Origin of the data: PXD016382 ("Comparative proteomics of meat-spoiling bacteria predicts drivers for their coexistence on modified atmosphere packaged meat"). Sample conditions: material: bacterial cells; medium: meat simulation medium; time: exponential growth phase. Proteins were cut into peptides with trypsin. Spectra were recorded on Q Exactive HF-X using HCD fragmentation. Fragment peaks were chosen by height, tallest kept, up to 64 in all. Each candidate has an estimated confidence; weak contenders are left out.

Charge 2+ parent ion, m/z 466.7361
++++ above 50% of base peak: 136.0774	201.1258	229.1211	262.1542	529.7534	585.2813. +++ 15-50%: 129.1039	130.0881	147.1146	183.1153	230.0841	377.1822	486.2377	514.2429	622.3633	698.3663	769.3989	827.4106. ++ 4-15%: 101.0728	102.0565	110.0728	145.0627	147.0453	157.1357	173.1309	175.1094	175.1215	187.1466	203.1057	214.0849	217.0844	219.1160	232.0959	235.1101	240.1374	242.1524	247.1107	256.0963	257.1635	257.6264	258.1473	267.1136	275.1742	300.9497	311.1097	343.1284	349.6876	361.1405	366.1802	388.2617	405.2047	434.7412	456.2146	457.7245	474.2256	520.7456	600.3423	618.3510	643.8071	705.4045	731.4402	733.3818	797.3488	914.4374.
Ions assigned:
m/z 147.1146: y(1)
m/z 275.1742: y(2)
m/z 388.2617: y(3)
m/z 622.3633: y(5)
m/z 769.3989: y(6)
m/z 311.1097: b(2)
m/z 129.1039: y(1)-H2O
m/z 130.0881: y(1)-NH3
m/z 257.1635: y(2)-H2O
m/z 258.1473: y(2)-NH3
m/z 705.4045: y(6)-CH4SO
m/z 247.1107: b(2)-CH4SO
m/z 101.0728: imm Q
m/z 136.0774: imm Y
Hits:
  YM[+15.9949]SFLQK: 0.99
Modifications: oxidation on M2; Chemical formula: C43H65N9O12S; Calculated monoisotopic mass: 931.4473 Da; Matched intensity: 24%; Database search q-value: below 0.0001; Residues whose order the peaks leave open: S3-F4
Likely also present: LDISGSELAHDSR (3+), giving y(1) 175.1215, b(2) 229.1211, y(2) 262.1542, y(3) 377.1822, y(4) 514.2429, y(5) 585.2813, y(6) 698.3663, y(7) 827.4106, y(8) 914.4374